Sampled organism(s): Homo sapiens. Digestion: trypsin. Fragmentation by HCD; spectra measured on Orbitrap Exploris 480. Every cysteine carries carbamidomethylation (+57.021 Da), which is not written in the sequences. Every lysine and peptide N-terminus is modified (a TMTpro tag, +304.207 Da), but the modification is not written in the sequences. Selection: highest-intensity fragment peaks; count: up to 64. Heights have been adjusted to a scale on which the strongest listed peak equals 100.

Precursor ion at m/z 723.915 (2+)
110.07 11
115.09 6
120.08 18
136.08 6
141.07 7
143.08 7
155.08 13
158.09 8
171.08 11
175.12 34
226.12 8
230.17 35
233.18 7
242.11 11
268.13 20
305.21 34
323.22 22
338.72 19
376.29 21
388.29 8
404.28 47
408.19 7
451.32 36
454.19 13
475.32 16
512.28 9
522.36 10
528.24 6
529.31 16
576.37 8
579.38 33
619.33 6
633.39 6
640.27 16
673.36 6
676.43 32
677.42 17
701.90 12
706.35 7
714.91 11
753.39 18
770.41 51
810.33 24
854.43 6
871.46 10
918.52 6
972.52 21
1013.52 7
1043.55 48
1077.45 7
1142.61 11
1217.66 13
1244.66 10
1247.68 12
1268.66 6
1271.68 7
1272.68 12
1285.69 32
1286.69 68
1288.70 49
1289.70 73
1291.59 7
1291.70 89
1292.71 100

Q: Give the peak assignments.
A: y1 175.12, y5 529.31, y7 673.36, y8 770.41, y9 871.46, y10 972.52, y11 1043.55, b1 404.28, b2 475.32, b3 576.37, b4 677.42, b7 918.52, y1-NH3 158.09, y5-NH3 512.28, y8-NH3 753.39, y9-NH3 854.43, a1 376.29, parent-H2O 2+ 714.91, internal PGS 242.11, cleaved tag 305.21

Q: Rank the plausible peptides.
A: VATTPGSPSLGR
Estimated confidence: firm, 99%

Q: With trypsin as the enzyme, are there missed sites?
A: None present.